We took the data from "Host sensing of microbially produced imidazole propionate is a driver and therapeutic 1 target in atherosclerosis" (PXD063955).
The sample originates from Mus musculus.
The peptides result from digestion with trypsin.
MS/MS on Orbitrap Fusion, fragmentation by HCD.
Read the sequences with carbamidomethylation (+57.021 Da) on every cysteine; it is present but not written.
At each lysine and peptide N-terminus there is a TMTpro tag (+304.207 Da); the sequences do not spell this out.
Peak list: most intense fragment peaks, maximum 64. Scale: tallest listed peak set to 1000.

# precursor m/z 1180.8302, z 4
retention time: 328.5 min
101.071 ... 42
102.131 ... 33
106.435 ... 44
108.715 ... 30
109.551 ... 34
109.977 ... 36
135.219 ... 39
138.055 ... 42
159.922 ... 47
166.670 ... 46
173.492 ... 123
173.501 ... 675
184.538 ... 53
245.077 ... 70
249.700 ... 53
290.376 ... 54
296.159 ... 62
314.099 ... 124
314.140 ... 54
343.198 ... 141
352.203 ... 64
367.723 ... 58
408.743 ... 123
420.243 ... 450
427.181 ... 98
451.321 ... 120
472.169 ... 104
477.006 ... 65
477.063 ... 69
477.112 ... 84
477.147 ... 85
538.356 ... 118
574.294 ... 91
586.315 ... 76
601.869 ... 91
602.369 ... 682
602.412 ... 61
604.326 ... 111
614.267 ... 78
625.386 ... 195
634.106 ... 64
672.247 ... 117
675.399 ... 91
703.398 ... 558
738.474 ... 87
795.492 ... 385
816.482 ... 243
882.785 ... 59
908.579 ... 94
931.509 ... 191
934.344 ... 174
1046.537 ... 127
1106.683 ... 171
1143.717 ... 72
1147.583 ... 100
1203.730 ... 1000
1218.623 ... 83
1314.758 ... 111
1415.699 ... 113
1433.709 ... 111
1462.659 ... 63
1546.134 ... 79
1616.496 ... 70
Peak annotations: 451.321 [y1]; 538.356 [y2]; 625.386 [y3]; 738.474 [y4]; 795.492 [y5]; 908.579 [y6]; 1106.683 [y8]; 1203.730 [y9]; 602.369 [y9(2+)]; 420.243 [b1]; 604.326 [b3]; 703.398 [b4]; 816.482 [b5]; 931.509 [b6]; 1046.537 [b7]; 1147.583 [b8]; 1218.623 [b9]; 1433.709 [b11]; 1314.758 [y10-NH3]; 586.315 [b3-H2O]; 1415.699 [b11-H2O]; 675.399 [a4]; 245.077 [internal DE]; 296.159 [internal PPT]; 472.169 [internal PGDSD]; 101.071 [immonium Q]
Call: DPSVLDDTASQPGDSDEAFDFFEQQDEVQPPTLGLSSK [fairly confident, 90%]
Modified residues: only the fixed ones | Calculated monoisotopic mass: 4719.2485 Da | Share of listed intensity explained: 63% | Backbone bonds with an ion: 17 of 37 | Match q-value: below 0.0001 | Protein: HCLS1-binding protein 3 (Hs1bp3, Q3TC93) | Location: 149-186 | Taxon: Mus musculus | Neutral mass: 4719.292 Da | Residues whose order the peaks leave open: P2-S3, S10-Q11, P12-Q29, P31-T32